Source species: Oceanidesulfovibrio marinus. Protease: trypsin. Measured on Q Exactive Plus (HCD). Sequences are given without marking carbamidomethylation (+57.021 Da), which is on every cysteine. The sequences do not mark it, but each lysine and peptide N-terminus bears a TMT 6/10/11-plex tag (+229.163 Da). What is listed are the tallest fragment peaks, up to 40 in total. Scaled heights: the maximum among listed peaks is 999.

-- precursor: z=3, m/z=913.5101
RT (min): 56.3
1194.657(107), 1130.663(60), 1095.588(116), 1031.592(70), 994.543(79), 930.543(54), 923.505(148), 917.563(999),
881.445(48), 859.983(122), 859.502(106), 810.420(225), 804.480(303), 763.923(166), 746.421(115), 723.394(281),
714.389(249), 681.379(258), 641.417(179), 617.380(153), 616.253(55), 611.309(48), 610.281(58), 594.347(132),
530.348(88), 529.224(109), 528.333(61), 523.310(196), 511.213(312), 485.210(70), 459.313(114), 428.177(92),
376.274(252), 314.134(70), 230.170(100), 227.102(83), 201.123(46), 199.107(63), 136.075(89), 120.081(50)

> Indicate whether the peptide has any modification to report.
Yes. Modification entry: oxidation on M20.

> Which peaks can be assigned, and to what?
  136.075 Imm-Y
  199.107 internal PT
  201.123 internal TV
  230.170 intact tag
  314.134 internal PTD
  376.274 y(1)
  428.177 internal PTDN
  459.313 y(2)-CH4SO
  523.310 y(2)
  528.333 b(3)
  529.224 internal PTDNT
  530.348 y(3)-CH4SO
  594.347 y(3)
  617.380 y(4)-CH4SO
  641.417 b(4)
  681.379 y(4)
  746.421 y(5)-CH4SO
  804.480 b(5)
  810.420 y(5)
  859.502 y(6)-CH4SO
  917.563 b(6)
  923.505 y(6)
  930.543 y(7)-CH4SO
  994.543 y(7)
  1031.592 y(8)-CH4SO
  1095.588 y(8)
  1130.663 y(9)-CH4SO
  1194.657 y(9)

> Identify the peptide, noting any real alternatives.
VQAIYIPTDNTVVTALESAM(ox)K
Match probability: 99%

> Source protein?
ABC transporter substrate-binding protein (E8L03_19005, A0ABX6NJW2), residues 206 to 226 (shared; other genes: 1).